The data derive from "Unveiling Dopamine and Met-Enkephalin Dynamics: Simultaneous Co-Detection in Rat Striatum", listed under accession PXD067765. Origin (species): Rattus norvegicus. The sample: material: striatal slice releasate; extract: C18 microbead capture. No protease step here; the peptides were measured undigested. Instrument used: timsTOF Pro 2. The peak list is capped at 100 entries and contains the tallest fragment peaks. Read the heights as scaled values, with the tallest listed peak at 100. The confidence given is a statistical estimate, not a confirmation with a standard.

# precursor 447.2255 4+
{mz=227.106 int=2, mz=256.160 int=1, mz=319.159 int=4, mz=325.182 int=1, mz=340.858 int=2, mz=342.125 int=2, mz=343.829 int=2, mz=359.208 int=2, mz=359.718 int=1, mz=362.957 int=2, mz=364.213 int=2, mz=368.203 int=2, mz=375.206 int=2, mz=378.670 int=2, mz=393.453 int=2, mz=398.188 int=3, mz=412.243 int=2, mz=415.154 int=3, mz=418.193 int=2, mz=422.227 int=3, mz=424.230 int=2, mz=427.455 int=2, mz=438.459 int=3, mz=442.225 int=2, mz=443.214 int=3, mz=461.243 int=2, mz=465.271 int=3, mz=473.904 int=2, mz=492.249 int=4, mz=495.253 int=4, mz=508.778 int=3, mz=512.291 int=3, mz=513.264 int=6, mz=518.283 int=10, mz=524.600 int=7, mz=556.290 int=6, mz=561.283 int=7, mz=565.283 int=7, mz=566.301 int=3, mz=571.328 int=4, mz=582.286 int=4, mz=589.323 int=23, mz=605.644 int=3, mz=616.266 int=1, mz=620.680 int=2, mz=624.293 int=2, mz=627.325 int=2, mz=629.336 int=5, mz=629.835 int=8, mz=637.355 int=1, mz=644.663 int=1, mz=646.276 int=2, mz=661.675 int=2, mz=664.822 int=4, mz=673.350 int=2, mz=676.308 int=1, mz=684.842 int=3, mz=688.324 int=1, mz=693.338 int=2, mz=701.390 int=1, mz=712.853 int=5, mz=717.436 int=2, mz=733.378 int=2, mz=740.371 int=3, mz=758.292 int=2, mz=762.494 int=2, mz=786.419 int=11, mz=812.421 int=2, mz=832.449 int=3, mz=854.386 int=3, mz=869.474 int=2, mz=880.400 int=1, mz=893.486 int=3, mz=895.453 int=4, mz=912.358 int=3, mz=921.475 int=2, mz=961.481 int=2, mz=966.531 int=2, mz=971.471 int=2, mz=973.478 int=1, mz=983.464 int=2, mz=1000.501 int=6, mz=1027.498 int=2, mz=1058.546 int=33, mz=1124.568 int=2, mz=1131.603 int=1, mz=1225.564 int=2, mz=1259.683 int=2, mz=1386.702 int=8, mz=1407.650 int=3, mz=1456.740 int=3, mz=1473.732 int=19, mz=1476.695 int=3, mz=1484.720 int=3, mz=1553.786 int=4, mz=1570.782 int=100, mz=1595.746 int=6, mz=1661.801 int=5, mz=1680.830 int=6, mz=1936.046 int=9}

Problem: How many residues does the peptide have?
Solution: Peptide length = 17 residues.

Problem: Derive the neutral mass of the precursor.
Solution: 1784.873 Da, where the mass equals 4 times (m/z − 1.00728).

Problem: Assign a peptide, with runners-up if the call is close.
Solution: SQPSEKAPEDKAAKGDK (prob. 99%)

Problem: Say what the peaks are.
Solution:
319.159  y3+
518.283  y5+
589.323  y6+
717.436  y7+
359.208  y7++
832.449  y8+
961.481  y9+
1058.546  y10+
565.283  y11++
629.336  y12++
1386.702  y13+
1473.732  y14+
1570.782  y15+
393.453  y15++++
571.328  y6-H2O+
556.290  y11-H2O++
684.842  y13-H2O++
1456.740  y14-NH3+
1553.786  y15-NH3+
1680.830  y16-H2O+
342.125  internal PED
442.225  internal PSEK
513.264  internal PSEKA